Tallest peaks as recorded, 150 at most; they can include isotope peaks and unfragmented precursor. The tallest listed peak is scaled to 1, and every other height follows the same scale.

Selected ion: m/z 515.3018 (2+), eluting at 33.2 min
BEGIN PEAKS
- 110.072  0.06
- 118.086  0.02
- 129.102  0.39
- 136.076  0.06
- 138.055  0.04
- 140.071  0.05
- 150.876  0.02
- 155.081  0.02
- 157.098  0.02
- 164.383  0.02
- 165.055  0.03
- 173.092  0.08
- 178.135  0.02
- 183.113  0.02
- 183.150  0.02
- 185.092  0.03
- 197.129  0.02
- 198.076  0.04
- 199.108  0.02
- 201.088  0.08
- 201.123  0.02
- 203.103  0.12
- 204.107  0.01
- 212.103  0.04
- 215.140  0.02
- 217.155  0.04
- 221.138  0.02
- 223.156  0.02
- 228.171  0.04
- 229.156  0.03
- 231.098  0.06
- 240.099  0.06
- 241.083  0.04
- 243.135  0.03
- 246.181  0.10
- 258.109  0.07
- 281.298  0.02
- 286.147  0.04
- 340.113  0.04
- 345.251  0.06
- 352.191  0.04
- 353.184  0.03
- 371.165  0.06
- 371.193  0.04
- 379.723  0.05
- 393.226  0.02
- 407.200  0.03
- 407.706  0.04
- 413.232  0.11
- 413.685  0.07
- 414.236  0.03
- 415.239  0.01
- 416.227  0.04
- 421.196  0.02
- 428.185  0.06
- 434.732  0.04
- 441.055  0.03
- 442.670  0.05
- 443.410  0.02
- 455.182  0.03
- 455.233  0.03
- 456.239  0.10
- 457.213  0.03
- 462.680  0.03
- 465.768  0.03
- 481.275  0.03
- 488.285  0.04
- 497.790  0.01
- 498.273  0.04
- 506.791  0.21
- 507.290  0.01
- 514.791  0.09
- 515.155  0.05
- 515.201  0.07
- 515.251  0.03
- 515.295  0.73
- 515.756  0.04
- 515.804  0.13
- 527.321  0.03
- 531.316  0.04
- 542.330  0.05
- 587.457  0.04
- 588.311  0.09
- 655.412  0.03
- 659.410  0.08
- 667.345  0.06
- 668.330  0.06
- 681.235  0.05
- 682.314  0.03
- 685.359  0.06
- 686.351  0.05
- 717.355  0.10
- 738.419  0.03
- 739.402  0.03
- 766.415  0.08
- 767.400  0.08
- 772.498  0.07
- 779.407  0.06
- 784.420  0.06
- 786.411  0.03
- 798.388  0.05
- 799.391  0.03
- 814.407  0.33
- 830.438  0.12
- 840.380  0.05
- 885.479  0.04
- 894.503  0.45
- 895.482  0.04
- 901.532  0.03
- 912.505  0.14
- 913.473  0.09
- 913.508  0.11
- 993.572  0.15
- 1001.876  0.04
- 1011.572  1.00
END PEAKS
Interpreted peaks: 118.086 y1, 246.181 y2, 345.251 y3, 531.316 y5, 659.410 y6, 772.498 y7, 901.532 y8, 258.109 b2, 371.193 b3, 685.359 b6, 784.420 b7, 912.505 b8, 228.171 y2-H2O, 229.156 y2-NH3, 240.099 b2-H2O, 241.083 b2-NH3, 353.184 b3-H2O, 481.275 b4-H2O, 667.345 b6-H2O, 668.330 b6-NH3, 766.415 b7-H2O, 767.400 b7-NH3, 894.503 b8-H2O, 895.482 b8-NH3, 506.791 parent-NH3 2+, 414.236 int. KGEV, 415.239 int. KGEV iso1, 507.290 parent-NH3 2+ iso1, 913.508 b8 iso1
Top candidate: QEIKGEVKV
Match confidence: confident, 99%
Runners-up: none found
Theoretical neutral mass: 1028.5866 Da
Error: +2.4 ppm
Share of listed intensity explained: 26%
Protein match: Macrophage scavenger receptor types I and II (MSR1, P21757)
Species: Homo sapiens
Stretches of unproven order: G5-E6

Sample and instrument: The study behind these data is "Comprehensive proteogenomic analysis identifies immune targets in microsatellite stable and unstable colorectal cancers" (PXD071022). The sample is from Homo sapiens. No protease digestion was performed before the peptides were measured. Spectrometer: Orbitrap Ascend.